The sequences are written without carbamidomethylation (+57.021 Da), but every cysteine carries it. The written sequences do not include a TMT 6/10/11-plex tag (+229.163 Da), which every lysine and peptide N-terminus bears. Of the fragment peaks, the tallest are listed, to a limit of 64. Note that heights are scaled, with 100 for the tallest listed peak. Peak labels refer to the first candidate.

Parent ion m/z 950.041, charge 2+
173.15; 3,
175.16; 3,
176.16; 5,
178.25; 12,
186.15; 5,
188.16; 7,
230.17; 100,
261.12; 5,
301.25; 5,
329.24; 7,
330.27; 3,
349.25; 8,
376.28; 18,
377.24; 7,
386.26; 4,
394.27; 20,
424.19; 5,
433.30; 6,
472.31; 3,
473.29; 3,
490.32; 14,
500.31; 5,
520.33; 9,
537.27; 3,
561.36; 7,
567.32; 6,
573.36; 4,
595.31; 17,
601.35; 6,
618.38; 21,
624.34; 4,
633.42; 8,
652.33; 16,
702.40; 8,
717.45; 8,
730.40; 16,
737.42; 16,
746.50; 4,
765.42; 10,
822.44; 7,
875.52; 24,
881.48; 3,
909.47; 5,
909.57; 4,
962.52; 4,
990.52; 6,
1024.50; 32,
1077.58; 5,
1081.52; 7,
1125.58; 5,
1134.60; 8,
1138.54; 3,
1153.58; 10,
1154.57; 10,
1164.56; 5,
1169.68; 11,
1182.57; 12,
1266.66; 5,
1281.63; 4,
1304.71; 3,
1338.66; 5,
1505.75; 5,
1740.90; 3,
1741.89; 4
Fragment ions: 230.17 = tag ion, 376.28 = y1, 730.40 = b5, 1169.68 = y8, 1154.57 = b8 isotope, 1153.58 = b8, 520.33 = y3, 633.42 = y4, 702.40 = a5, 329.24 = b1, 433.30 = y2, 990.52 = b7, 601.35 = b4, 1125.58 = a8, 424.19 = internal PYY, 500.31 = b3, 301.25 = a1, 1266.66 = b9, 746.50 = y5, 962.52 = a7, 909.57 = y6, 386.26 = b2, 573.36 = a4, 472.31 = a3, 537.27 = internal PYYI
Suggested sequence: VGNTEPYYILSGK
Chance of being right: 99%
Other possibilities: nothing close
Share of listed intensity explained: 44% | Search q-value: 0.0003 | Protein: Cupin 2 conserved barrel domain protein (Dhaf_0788, B8FWW6) | Organism: Desulfitobacterium hafniense | Precursor neutral mass: 1898.067 Da | Cleavage: one end was not made by the enzyme | Order not fixed by the main ion series: P6-Y7

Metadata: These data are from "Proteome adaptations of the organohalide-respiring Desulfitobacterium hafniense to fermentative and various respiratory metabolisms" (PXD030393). The material is from Desulfitobacterium hafniense DCB-2. Conditions of this sample: strain: DCB-2; material: cells; extract: OFF-Gel peptide fraction; fraction: 07. The protease used was trypsin. Acquisition: HCD on Orbitrap Fusion Lumos.